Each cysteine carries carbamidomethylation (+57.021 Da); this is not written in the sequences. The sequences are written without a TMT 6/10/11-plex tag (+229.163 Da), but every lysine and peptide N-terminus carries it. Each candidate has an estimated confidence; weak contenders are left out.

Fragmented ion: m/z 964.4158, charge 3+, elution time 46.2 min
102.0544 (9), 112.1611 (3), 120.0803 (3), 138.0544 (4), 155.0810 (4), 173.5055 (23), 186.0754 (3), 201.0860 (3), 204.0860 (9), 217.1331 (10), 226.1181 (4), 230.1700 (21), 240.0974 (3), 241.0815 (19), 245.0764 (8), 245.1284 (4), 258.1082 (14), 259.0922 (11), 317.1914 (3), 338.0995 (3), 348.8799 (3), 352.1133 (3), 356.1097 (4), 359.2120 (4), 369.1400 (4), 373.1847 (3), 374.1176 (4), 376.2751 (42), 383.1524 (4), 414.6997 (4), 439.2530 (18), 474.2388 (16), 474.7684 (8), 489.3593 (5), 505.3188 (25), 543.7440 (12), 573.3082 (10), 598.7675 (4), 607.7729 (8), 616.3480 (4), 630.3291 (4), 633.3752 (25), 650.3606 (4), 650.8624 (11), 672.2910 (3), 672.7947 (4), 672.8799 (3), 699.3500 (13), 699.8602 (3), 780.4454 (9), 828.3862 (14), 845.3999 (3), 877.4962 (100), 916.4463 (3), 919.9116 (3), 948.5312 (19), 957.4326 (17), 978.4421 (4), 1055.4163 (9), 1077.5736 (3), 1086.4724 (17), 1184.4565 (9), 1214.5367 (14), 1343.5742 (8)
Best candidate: EDVGS(+79.97)EEEQEEEDEAPFQEK
Assignment confidence: 0.99
Mods: phosphorylation on S5
Calculated monoisotopic mass: 2890.2323 Da
Precursor mass error: -2.3 ppm
Explained intensity: 79%
Cleavages seen: 13 of 19
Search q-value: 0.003
From protein: Nuclear ubiquitous casein and cyclin-dependent kinase substrate 1 (NUCKS1, Q9H1E3)
Protein positions: 109-128
Protein's organism: Homo sapiens
Peak annotations:
y1	376.2751
y2	505.3188
y3	633.3752
y3(2+)	317.1914
y4	780.4454
y5	877.4962
y5(2+)	439.2530
y6	948.5312
y6(2+)	474.7684
y7	1077.5736
b1	359.2120
b2	474.2388
b3	573.3082
b4	630.3291
b7	1055.4163
b8	1184.4565
y3-17	616.3480
y12-18(2+)	845.3999
b5-98	699.3500
b6-98	828.3862
b7-98	957.4326
b8-98	1086.4724
b9-98	1214.5367
b10-98	1343.5742
internal EA	201.0860
internal PF-28	217.1331
internal EQ-18	240.0974
internal EE-18	241.0815
internal ED	245.0764
internal PF	245.1284
internal EQ	258.1082
internal EE	259.0922
internal EED-18	356.1097
internal PFQ	373.1847
internal EED	374.1176
imm(E)	102.0544
imm(F)	120.0803
tag ion	230.1700

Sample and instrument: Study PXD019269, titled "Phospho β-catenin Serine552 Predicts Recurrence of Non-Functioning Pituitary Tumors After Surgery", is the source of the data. Organism of origin: Homo sapiens. Conditions of this sample: material: pituitary tumour tissue; clinical group: non-functioning pituitary tumour; extract: TiO2 phosphopeptide enrichment; tmt channels: non-invasive/non-recurrent (126), invasive (127, 129), recurrent (130); fraction: bRPLC fraction 9. Digestion enzyme: trypsin. Fragmentation was carried out by HCD, with LTQ Orbitrap as the instrument.